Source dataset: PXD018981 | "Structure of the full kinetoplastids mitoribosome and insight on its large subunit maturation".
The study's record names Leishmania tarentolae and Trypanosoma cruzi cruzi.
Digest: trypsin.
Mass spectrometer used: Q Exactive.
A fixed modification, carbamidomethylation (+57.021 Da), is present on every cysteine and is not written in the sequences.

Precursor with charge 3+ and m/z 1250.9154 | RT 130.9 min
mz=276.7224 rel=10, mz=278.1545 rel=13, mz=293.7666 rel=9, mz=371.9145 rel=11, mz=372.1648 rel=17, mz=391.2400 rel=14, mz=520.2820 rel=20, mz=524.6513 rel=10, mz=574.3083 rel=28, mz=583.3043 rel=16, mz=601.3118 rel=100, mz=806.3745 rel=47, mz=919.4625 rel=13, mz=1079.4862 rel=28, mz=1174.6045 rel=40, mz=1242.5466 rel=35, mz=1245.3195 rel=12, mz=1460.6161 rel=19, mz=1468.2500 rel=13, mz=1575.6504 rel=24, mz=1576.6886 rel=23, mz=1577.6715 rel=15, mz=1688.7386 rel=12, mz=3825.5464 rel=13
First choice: KTYAHPPEIHPTNLSFNDIDSMYCIGNDELMK - 0.90
Modified residues: only the fixed ones | Molecular formula: C164H248N42O53S3 | Calculated mass: 3749.7164 Da | Explained intensity: 74% | Backbone bonds with an ion: 12 of 31 | From protein: Small ribosomal subunit protein mS29 (LtaPh_1200400, A0A640KGW8) | Protein positions: 58-89 | Organism: Leishmania tarentolae | Precursor neutral mass: 3749.724 Da | Residues whose order the peaks leave open: K1-H5, P6-H10, P11-D18, S21-M22, G26-D28, M31-K32
Identified fragments: 278.1545 [y(2)+], 391.2400 [y(3)+], 520.2820 [y(4)+], 806.3745 [y(7)+], 919.4625 [y(8)+], 1079.4862 [y(9)+], 1242.5466 [y(10)+], 1460.6161 [y(12)+], 1575.6504 [y(13)+], 1688.7386 [y(14)+], 601.3118 [b(5)+], 1174.6045 [b(10)+], 583.3043 [b(5)-H2O+], 372.1648 [YAH internal]